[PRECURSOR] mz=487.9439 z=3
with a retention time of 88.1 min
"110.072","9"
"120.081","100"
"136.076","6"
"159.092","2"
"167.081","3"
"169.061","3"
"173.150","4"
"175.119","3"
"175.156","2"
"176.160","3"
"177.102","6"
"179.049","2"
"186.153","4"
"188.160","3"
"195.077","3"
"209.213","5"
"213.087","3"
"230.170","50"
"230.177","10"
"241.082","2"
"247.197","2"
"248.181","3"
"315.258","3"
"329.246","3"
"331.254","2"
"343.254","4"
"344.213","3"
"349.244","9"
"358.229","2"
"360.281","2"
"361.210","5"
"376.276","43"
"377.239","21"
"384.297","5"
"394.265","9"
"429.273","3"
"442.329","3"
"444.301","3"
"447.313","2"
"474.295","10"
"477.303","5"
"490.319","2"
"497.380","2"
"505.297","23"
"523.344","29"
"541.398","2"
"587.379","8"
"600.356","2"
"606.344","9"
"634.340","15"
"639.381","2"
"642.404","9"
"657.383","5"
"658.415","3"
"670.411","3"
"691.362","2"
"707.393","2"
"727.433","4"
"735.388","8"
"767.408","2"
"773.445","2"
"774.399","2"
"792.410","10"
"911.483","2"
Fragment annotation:
  120.081 imm(F)
  230.170 tag ion
  349.244 a1+
  376.276 y1+
  377.239 b1+
  477.303 a2+
  505.297 b2+
  523.344 y2+
  606.344 a3+
  634.340 b3+
  670.411 y3+
  707.393 a4+
  727.433 y4+
  735.388 b4+
  774.399 b5-H2O+
  792.410 b5+
Best hit: [+229.1629]-FQETGFFK[+229.1629] - confident, 99%
Chemical formula: C65[13C]8H106N12[15N]2O17
Theoretical neutral mass: 1460.8069 Da
Source protein: STAM-binding protein (STAMBP, O95630)
Measured neutral mass: 1460.810 Da
Residues the ladder does not order: none

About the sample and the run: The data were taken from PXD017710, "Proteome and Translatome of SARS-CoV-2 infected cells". In terms of species, the sample is from Homo sapiens. The sample: run type: fraction series; material: cells; fraction: 6. Proteins were subjected to digestion with trypsin. MS instrument: Q Exactive HF | fragmentation: HCD.